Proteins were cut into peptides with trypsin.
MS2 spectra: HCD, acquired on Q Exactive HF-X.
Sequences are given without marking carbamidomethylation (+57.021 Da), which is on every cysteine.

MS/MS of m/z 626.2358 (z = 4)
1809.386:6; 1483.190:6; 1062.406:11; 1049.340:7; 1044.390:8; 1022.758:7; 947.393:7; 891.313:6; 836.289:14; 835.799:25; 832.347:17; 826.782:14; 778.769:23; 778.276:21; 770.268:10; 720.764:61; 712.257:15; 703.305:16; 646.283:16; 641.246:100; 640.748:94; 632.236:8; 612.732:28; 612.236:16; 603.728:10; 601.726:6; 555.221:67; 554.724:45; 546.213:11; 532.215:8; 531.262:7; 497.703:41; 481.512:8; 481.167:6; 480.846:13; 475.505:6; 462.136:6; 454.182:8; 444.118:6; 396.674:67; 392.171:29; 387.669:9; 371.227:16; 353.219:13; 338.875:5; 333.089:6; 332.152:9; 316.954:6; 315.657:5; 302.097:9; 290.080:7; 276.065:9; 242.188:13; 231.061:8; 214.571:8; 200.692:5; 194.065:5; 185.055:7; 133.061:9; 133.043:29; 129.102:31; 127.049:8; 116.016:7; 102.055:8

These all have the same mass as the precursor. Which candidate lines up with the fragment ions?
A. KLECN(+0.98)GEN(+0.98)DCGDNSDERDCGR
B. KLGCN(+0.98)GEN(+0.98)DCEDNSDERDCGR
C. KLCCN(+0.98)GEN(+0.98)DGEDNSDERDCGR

A fits best.

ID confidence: near certain
Peaks accounted for: 102.06 imm. E, 133.04 imm. C(cam), 231.06 int. N(+0.98)D, 242.19 b2, 276.07 int. CN(+0.98), 290.08 int. EC, 302.10 int. N(+0.98)GE, 332.15 y5²⁺, 353.22 b3-H2O, 371.23 b3, 387.67 y6-H2O²⁺, 392.17 y3, 396.67 y6²⁺, 454.18 y7²⁺, 480.85 y12³⁺, 497.70 y8²⁺, 531.26 b4, 546.21 y9-NH3²⁺, 554.72 y9²⁺, 603.73 y10-NH3²⁺, 612.24 y10²⁺, 632.24 y11-NH3²⁺, 640.75 y11²⁺, 641.25 y11²⁺ isotope, 646.28 b5, 703.31 b6, 712.26 y12-NH3²⁺, 720.76 y12²⁺, 778.28 y13²⁺, 826.78 y14-H2O²⁺, 832.35 b7, 835.80 y14²⁺, 891.31 y15-H2O²⁺, 1044.39 b9-H2O, 1062.41 b9